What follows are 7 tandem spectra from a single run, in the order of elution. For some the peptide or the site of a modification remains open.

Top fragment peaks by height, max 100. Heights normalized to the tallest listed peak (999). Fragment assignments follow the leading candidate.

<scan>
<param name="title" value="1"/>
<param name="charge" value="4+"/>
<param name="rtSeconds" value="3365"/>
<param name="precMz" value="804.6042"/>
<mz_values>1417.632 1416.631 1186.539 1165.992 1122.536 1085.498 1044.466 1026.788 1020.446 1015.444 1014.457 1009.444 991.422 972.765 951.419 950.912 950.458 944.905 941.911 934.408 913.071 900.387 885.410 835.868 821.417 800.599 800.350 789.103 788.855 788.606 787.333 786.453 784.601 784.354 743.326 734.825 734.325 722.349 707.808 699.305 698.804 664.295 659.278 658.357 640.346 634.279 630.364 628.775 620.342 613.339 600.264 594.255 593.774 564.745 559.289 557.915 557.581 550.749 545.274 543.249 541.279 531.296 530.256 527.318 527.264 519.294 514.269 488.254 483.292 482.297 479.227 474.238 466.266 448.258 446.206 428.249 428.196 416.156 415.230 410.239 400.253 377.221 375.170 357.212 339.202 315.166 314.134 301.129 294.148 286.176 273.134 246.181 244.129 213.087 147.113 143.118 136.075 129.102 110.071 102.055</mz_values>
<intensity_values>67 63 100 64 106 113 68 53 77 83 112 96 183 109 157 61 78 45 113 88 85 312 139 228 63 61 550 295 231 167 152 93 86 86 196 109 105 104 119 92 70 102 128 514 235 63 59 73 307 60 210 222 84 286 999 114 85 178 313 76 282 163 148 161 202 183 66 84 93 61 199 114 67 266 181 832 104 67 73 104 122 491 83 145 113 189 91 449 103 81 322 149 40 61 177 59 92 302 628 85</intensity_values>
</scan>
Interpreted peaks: 102.055: E immonium; 110.071: H immonium; 129.102: y1-H2O; 136.075: Y immonium; 147.113: y1; 244.129: int SGV; 273.134: a2; 301.129: b2; 416.156: b3; 446.206: y4-NH3; 564.745: b10^2; 600.264: b11^2; 628.775: b12^2; 659.278: b6; 664.295: b13^2; 698.804: b14-H2O^2; 699.305: b14-NH3^2; 707.808: b14^2; 734.325: b15-H2O^2; 734.825: b15-NH3^2; 743.326: b15^2; 787.333: b7; 800.350: b16^2; 934.408: b8; 944.905: y17^2; 991.422: b9; 1026.788: y29^3; 1044.466: y20^2
Assignment: HYDSGVQFGHAGASANSETETAEYKN[Deamidated]NAMK
P(correct): 50%
Other candidates: HYDSGVQFGHAGASANSETETAEYKNN[Deamidated]AMK 35%
Too few site-determining ions to place the modification firmly.
Precursor neutral mass: 3214.388 Da

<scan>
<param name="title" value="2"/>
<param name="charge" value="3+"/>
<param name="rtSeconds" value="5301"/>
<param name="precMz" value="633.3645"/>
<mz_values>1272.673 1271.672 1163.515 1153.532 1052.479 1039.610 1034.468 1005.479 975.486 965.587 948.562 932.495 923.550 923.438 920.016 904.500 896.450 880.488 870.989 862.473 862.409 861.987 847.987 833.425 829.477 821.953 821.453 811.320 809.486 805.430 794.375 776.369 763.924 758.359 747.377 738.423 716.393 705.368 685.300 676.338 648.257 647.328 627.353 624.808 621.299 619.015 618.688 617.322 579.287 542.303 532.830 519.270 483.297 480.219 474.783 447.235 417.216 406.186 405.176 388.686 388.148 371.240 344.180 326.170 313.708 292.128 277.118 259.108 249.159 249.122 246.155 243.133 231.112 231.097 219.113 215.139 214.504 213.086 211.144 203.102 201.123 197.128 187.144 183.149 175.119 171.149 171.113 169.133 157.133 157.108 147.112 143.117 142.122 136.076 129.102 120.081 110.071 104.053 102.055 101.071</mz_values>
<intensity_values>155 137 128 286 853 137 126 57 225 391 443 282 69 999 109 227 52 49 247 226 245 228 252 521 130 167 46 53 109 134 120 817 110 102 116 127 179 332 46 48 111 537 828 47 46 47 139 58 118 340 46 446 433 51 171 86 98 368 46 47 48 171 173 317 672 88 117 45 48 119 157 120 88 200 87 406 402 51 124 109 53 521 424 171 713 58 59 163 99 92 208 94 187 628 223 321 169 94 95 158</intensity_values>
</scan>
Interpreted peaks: 101.071: Q immonium; 102.055: E immonium; 120.081: b2-NH3^2; 136.076: Y immonium; 157.108: y1-H2O; 175.119: y1; 313.708: y5^2; 344.180: b7-H2O^2; 371.240: y3; 417.216: b8^2; 474.783: y8-NH3^2; 483.297: y8^2; 532.830: y9^2; 542.303: b6; 627.353: precursor-NH3^3; 705.368: b7; 738.423: y6-NH3; 763.924: b14^2; 805.430: a8; 821.453: y15^2; 821.953: y15^2+i; 833.425: b8; 861.987: b16^2; 862.473: y16-NH3^2; 870.989: y16^2; 904.500: a9; 932.495: b9; 948.562: y8-NH3; 965.587: y8; 1271.672: b12; 1272.673: b12+i
Assignment: RVGGATYQVPIEVRPVR picked at isotope +1
P(correct): 99%
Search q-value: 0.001
Precursor neutral mass: 1897.072 Da (M+1 peak)

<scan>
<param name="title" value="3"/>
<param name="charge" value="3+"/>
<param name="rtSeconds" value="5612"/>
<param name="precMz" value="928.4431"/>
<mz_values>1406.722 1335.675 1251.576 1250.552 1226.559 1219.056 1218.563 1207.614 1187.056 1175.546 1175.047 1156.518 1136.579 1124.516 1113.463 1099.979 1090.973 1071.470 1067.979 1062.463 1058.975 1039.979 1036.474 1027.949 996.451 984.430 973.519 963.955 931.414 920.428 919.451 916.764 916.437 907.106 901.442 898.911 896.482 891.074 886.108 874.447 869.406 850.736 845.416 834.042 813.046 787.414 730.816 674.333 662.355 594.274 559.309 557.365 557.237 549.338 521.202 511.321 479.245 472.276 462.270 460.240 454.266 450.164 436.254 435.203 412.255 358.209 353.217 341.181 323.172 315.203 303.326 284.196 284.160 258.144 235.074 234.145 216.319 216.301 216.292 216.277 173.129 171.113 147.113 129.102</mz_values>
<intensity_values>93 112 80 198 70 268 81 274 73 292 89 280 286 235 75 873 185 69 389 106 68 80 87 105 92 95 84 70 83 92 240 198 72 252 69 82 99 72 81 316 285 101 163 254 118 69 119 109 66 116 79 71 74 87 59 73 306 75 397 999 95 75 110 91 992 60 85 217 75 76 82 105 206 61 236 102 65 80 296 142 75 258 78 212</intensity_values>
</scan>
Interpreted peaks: none
Assignment: unidentified
Precursor neutral mass: 2782.307 Da

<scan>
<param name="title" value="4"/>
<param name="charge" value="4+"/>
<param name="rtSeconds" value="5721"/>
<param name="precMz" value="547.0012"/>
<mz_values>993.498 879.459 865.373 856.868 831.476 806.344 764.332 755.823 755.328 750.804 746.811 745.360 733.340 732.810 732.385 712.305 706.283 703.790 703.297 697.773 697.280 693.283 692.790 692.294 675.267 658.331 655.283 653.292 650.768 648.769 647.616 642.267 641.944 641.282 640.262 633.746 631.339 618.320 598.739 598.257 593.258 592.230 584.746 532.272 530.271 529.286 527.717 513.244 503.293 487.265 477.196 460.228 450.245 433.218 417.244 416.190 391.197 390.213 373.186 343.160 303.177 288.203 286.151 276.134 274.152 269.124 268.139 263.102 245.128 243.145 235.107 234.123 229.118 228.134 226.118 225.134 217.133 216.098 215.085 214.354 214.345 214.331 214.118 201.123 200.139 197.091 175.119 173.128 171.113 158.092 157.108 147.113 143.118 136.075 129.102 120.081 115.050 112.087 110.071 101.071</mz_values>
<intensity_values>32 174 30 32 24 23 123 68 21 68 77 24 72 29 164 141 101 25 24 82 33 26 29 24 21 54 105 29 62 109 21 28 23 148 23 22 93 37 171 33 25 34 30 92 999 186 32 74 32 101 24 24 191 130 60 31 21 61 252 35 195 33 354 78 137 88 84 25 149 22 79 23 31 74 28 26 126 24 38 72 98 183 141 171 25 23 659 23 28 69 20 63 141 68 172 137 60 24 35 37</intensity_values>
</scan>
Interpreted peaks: 101.071: Q immonium; 112.087: R-NH3 immonium; 115.050: b2; 120.081: F immonium; 143.118: int GL-CO; 157.108: y1-H2O; 158.092: y1-NH3; 171.113: int GL; 175.119: y1; 200.139: a3; 201.123: int LD-CO; 216.098: int SQ; 217.133: int PF-CO; 226.118: int QP; 228.134: b3; 229.118: int LD; 245.128: int PF; 274.152: y4^2; 276.134: int FQ; 286.151: y2-NH3; 303.177: y2; 343.160: b4; 373.186: y6-NH3^2; 433.218: y3-NH3; 450.245: y3; 477.196: b9^2; 529.286: y4-H2O; 530.271: y4-NH3; 598.739: b11^2; 653.292: y16^3; 655.283: b12^2; 658.331: y5-NH3; 703.297: b13-H2O^2; 703.790: b13-NH3^2; 712.305: b13^2; 745.360: y6-NH3; 746.811: b14-H2O^2; 750.804: y12^2; 755.823: b14^2; 806.344: y13-NH3^2; 856.868: y14-NH3^2; 865.373: y14^2
Assignment: GGLDLTKDDENINSQPFQR + a calcium ion in place of two protons (+37.947 Da) (site open)
P(correct): 90%
Precursor neutral mass: 2183.976 Da

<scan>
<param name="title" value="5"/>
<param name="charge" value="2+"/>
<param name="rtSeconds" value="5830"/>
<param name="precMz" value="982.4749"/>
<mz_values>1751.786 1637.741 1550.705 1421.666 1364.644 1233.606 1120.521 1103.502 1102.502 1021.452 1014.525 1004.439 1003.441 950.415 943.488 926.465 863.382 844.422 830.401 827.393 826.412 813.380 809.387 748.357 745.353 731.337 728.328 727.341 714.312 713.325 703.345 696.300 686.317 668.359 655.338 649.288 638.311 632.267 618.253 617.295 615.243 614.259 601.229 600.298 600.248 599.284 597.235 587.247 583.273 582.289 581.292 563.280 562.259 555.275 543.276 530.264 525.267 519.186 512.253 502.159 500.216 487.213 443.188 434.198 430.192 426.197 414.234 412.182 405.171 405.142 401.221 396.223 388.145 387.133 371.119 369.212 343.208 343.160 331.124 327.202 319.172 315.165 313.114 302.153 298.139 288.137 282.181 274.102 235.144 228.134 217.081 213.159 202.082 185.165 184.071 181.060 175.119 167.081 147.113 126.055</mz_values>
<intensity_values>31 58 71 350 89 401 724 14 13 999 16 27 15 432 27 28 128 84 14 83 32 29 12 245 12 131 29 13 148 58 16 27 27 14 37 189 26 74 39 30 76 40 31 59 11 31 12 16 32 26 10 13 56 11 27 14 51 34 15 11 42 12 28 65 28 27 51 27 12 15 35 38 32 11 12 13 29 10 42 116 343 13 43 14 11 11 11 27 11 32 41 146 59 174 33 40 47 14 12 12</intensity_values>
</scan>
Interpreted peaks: 175.119: y1; 185.165: a2; 213.159: b2; 274.102: int ASD; 313.114: int SQD-H2O; 315.165: int VSQ; 319.172: y3; 331.124: int SQD; 388.145: int SQDG; 430.192: int DVSQ; 434.198: y4; 562.259: y5; 632.267: y6-NH3; 649.288: y6; 703.345: a7; 713.325: b7-H2O; 714.312: b7-NH3; 731.337: b7; 748.357: y7; 826.412: b8-H2O; 827.393: b8-NH3; 844.422: b8; 863.382: y8; 926.465: b9-NH3; 943.488: b9; 950.415: y9; 1003.441: y10-H2O; 1014.525: b10; 1021.452: y10; 1102.502: y11-H2O; 1103.502: y11-NH3; 1120.521: y11; 1233.606: y12; 1751.786: y17
Assignment: VIAS[Formyl]QGM[Oxidation]LVASDVSQDGSR
P(correct): 85%
Error: +1.8 ppm
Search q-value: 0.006
Precursor neutral mass: 1962.935 Da

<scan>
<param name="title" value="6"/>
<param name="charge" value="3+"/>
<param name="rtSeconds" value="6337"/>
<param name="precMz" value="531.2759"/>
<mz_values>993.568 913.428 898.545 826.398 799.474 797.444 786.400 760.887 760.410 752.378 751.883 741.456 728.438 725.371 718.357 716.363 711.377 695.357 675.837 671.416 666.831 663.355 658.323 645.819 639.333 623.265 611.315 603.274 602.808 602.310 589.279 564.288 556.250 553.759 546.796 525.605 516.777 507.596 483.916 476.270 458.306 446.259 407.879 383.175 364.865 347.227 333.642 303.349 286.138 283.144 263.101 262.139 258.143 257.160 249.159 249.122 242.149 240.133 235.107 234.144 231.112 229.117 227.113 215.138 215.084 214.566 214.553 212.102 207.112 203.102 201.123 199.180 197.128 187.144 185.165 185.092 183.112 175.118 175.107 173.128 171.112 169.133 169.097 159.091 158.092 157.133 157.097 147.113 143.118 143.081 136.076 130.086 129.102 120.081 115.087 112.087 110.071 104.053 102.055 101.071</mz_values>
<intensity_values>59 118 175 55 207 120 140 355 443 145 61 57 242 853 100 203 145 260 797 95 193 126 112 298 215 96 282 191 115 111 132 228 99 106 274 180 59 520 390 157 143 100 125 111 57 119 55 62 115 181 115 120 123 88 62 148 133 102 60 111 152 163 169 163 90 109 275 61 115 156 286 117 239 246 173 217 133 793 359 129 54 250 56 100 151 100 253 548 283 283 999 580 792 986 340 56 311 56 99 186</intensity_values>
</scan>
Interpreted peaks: 102.055: E immonium; 112.087: R-NH3 immonium; 115.087: a2; 143.081: b2; 158.092: y1-NH3; 175.118: y1; 242.149: b3; 257.160: y2-NH3; 458.306: y4; 483.916: y15^3; 507.596: y16^3; 525.605: precursor-NH3^3; 602.310: y13-H2O^2; 602.808: y13-NH3^2; 611.315: y13^2; 666.831: y14-H2O^2; 671.416: y7; 675.837: y14^2; 716.363: y15-H2O^2; 725.371: y15^2; 728.438: y8; 751.883: y16-H2O^2; 752.378: y16-NH3^2; 760.887: y16^2; 799.474: y9; 898.545: y10
Assignment: AAVEEGVVAGGGVALVR, carrying a calcium ion in place of two protons (+37.947 Da) at an undetermined site
P(correct): 90%
Precursor neutral mass: 1590.806 Da

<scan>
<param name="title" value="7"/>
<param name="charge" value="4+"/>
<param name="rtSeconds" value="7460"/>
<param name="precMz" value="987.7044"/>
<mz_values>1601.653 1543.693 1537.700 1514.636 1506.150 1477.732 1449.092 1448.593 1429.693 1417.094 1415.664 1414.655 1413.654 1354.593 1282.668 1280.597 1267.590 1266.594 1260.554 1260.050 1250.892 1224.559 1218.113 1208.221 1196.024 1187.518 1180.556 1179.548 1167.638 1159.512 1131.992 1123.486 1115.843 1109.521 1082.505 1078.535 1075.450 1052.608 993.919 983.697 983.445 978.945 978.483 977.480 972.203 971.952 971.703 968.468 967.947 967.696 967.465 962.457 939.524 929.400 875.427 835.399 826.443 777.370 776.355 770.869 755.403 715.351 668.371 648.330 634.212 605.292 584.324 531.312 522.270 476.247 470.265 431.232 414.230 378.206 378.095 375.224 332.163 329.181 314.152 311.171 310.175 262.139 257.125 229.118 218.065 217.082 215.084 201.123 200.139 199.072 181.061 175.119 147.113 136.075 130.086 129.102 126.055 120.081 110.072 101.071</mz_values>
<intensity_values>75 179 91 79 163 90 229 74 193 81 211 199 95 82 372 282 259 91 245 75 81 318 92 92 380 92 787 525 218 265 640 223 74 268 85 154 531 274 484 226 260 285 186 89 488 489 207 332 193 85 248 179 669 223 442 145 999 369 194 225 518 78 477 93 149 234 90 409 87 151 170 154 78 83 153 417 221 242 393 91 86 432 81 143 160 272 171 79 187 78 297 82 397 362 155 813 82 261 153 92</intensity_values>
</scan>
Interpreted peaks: 101.071: Q immonium; 110.072: H immonium; 120.081: F immonium; 129.102: y1-H2O; 130.086: y1-NH3; 136.075: Y immonium; 147.113: y1; 200.139: b2; 311.171: b3-H2O; 329.181: b3; 476.247: b4; 605.292: b5; 776.355: b7; 875.427: b8; 929.400: b16^2; 962.457: b9; 993.919: b17^2; 1075.450: b18^2; 1109.521: b10; 1123.486: b19-NH3^2; 1131.992: b19^2; 1187.518: b20-NH3^2; 1196.024: b20^2; 1224.559: b11; 1260.554: b21^2
Assignment: KAEFEGNVSFDEC[Carbamidomethyl]SKEEYIQQ[Deamidated]MDDLLASHGVLEK picked at isotope +1
P(correct): 55%
Other candidates: KAEFEGNVSFDEC[Carbamidomethyl]SKEEYIQQMDDLLASHGVLEK picked at isotope +2 30%; KAEFEGNVSFDEC[Carbamidomethyl]SKEEYIQ[Deamidated]QMDDLLASHGVLEK picked at isotope +1 5%
Deamidation and a 13C precursor both add about 1 Da.
Precursor neutral mass: 3946.788 Da (M+1 peak)

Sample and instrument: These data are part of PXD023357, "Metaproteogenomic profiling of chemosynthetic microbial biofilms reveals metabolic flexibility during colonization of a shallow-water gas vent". Experimental condition: organism: microbial mat metagenome (Epsilon- and Gammaproteobacteria); material: filamentous microbial biofilm; setting: shallow-water marine gas vent, about 3 m depth; extract: total protein, Laemmli buffer and urea, in-gel trypsin digest; method: label-free nanoLC-MS/MS, C18, Q Exactive HF, data-dependent acquisition. The proteins underwent trypsin digestion.